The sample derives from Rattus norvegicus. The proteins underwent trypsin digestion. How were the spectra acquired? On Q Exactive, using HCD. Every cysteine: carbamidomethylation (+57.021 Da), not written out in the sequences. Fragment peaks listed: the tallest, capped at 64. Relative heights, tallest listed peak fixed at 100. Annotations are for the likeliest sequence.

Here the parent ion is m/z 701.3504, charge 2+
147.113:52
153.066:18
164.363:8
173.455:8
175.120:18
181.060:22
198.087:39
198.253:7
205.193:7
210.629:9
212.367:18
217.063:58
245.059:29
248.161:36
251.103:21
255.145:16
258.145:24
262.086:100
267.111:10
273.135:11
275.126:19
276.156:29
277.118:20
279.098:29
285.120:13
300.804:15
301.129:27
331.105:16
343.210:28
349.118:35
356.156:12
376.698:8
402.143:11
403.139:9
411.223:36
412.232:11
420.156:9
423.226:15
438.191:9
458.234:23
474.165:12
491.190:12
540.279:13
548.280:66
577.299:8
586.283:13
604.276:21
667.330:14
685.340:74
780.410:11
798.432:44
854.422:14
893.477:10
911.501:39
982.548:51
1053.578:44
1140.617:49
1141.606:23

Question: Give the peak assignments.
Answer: 147.113 y1 +K, 248.161 y2 +T, 411.223 y3 +Y, 548.280 y4 +H, 685.340 y5 +H, 798.432 y6 +I, 911.501 y7 +L, 982.548 y8 +A, 1053.578 y9 +A, 1140.617 y10 +S, 262.086 b2 +M[+15.9949]N, 349.118 b3 +S, 420.156 b4 +A, 491.190 b5 +A, 604.276 b6 +L, 854.422 b8 +IH, 667.330 y5-H2O, 780.410 y6-H2O, 198.087 b2-CH4SO, 245.059 b2-NH3, 285.120 b3-CH4SO, 331.105 b3-H2O, 356.156 b4-CH4SO, 402.143 b4-H2O, 474.165 b5-NH3, 540.279 b6-CH4SO, 273.135 internal-HY-CO, 275.126 internal-HH, 301.129 internal-HY, 438.191 internal-HHY

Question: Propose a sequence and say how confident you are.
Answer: M[+15.9949]NSAALIHHYTK, near certain, 99%

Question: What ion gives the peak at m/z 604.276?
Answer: The m/z 604.276 peak is b6, meaning the first 6 residues (MNSAAL), charge 1+.

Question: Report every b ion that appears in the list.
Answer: b2, b3, b4, b5, b6 and b8.

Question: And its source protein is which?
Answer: 4-hydroxy-2-oxoglutarate aldolase, mitochondrial (Hoga1, A6JHA2), residues 139 to 150.